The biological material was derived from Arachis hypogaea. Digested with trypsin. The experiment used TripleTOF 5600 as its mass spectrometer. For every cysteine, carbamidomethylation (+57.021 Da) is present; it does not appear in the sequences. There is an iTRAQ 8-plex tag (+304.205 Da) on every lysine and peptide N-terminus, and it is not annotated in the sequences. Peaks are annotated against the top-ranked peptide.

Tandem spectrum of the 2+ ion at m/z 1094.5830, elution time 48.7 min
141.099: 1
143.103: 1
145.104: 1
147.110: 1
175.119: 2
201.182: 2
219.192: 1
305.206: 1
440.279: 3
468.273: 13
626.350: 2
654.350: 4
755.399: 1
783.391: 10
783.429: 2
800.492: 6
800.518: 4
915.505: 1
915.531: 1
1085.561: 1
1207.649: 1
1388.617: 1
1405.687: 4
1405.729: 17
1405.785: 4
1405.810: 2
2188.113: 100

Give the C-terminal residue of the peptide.
Arginine (R).

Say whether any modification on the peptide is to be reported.
No reportable modification.

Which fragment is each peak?
175.119 y1; 440.279 a1; 468.273 b1; 626.350 a2; 654.350 b2; 755.399 a3; 783.391 b3; 800.492 y7; 915.531 y8; 1085.561 prec-H2O++; 1207.649 y10; 1388.617 b8; 1405.729 y12; 2188.113 prec

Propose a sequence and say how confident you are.
#1 YWEPTYEDTLNLIAR, probability 99%

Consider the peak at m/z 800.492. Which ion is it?
m/z 800.492: y7, the last 7 residues (TLNLIAR), charge 1+.

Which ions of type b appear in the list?
b1, b2, b3 and b8.

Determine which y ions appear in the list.
y1, y7, y8, y10 and y12.